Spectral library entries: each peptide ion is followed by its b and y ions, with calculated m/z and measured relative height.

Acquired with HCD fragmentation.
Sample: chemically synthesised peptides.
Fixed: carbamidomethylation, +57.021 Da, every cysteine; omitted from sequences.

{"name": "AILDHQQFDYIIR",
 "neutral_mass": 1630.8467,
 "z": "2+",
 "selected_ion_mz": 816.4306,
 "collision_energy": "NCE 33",
 "mz": [175.119, 185.128, 288.203, 298.213, 401.287, 413.239, 541.785, 550.298, 564.350, 610.315, 667.828, 678.357, 679.377, 724.370, 729.375, 780.912, 806.416, 826.446, 953.484, 954.504, 1068.511, 1082.563, 1219.622, 1231.574, 1334.649, 1344.658, 1447.733],
 "y": [82, 64, 33, 8, 15, 6, 3, 36, 100, 85, 31, 22, 35, 50, 4, 11, 12, 57, 4, 89, 21, 90, 46, 13, 39, 5, 19],
 "ion": ["y1", "b2", "y2", "b3", "y3", "b4", "y8++", "b5", "y4", "y9++", "y10++", "b6", "y5", "y11++", "b12++", "y12++", "b7", "y6", "b8", "y7", "b9", "y8", "y9", "b10", "y10", "b11", "y11"]}

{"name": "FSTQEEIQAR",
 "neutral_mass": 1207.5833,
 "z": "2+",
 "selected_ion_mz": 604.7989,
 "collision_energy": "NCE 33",
 "mz": [175.119, 235.108, 246.156, 374.215, 437.225, 464.214, 487.299, 487.749, 593.257, 616.341, 722.299, 745.384, 873.442, 974.490, 1061.522],
 "y": [12, 20, 17, 34, 6, 2, 39, 5, 2, 57, 1, 100, 41, 36, 21],
 "ion": ["y1", "b2", "y2", "y3", "y7++", "b4", "y4", "y8++", "b5", "y5", "b6", "y6", "y7", "y8", "y9"]}

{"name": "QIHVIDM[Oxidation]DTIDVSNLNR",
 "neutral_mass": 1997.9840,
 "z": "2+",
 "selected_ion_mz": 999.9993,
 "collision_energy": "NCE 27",
 "mz": [175.119, 289.162, 379.209, 478.277, 516.289, 591.361, 603.321, 702.389, 706.388, 817.416, 879.428, 930.500, 1031.548, 1146.575, 1293.610, 1297.609, 1408.637, 1521.721, 1620.790],
 "y": [6, 3, 56, 50, 6, 25, 28, 47, 12, 22, 100, 3, 38, 16, 28, 6, 59, 72, 31],
 "ion": ["y1", "y2", "b3", "b4", "y4", "b5", "y5", "y6", "b6", "y7", "y15++", "y8", "y9", "y10", "y11", "b11", "y12", "y13", "y14"]}

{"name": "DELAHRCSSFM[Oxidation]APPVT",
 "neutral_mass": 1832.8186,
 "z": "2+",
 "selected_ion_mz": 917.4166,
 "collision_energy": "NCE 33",
 "mz": [110.071, 219.134, 245.077, 316.187, 358.161, 413.239, 484.277, 528.730, 566.257, 602.264, 631.312, 675.782, 711.300, 722.358, 759.827, 808.353, 857.887, 882.389, 969.421, 1056.453, 1203.521, 1350.557, 1421.594],
 "y": [5, 2, 8, 16, 5, 100, 2, 5, 2, 14, 3, 36, 31, 3, 9, 3, 3, 1, 2, 2, 4, 4, 10],
 "ion": ["H immonium", "y2", "b2", "y3", "b3", "y4", "y5", "b9++", "b5", "b10++", "y6", "b11++", "b12++", "b6", "b13++", "b14++", "b15++", "b7", "b8", "b9", "b10", "b11", "b12"]}

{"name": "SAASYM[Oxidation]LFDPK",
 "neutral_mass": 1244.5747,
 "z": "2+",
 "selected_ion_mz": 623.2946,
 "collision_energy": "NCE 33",
 "mz": [147.113, 159.076, 230.114, 244.166, 317.146, 359.193, 465.225, 480.209, 506.261, 619.345, 627.244, 740.328, 766.380, 929.444, 1016.476, 1087.513],
 "y": [9, 50, 14, 100, 3, 8, 2, 1, 8, 11, 2, 2, 10, 8, 12, 7],
 "ion": ["y1", "b2", "b3", "y2", "b4", "y3", "y7++", "b5", "y4", "y5", "b6", "b7", "y6", "y7", "y8", "y9"]}

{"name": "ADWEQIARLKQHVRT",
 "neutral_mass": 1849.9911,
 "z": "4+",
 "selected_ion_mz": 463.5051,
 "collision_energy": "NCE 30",
 "mz": [120.066, 187.071, 256.651, 276.167, 320.680, 370.228, 373.151, 375.235, 384.727, 407.923, 450.609, 493.623, 512.294, 519.320, 554.839, 555.650, 593.992, 611.381, 640.353, 675.410, 739.931, 768.448, 881.532],
 "y": [18, 35, 5, 3, 3, 5, 2, 8, 2, 6, 16, 41, 20, 7, 42, 57, 52, 52, 14, 96, 100, 4, 1],
 "ion": ["y1", "b2", "y4++", "y2", "y5++", "y9+++", "b3", "y3", "y6++", "y10+++", "y11+++", "y12+++", "y4", "y8++", "y9++", "y13+++", "y14+++", "y10++", "y5", "y11++", "y12++", "y6", "y7"]}

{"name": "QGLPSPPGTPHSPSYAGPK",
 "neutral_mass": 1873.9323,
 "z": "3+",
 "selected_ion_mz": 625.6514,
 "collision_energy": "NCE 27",
 "mz": [147.113, 186.087, 244.166, 299.171, 520.762, 648.323, 696.849, 719.372, 740.365, 788.891, 806.404, 845.433, 873.944, 1040.516, 1295.638],
 "y": [1, 14, 2, 39, 4, 9, 100, 7, 16, 71, 5, 5, 1, 7, 3],
 "ion": ["y1", "b2", "y2", "b3", "y10++", "y13++", "y14++", "y7", "y15++", "y16++", "y8", "y17++", "y18++", "y10", "y13"]}

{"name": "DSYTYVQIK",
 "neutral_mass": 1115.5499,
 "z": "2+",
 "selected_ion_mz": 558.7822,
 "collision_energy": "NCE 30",
 "mz": [147.113, 203.066, 260.197, 366.130, 376.221, 388.255, 457.753, 467.177, 487.324, 650.387, 751.435, 914.498],
 "y": [11, 23, 13, 6, 2, 16, 6, 9, 32, 66, 100, 30],
 "ion": ["y1", "b2", "y2", "b3", "y6++", "y3", "y7++", "b4", "y4", "y5", "y6", "y7"]}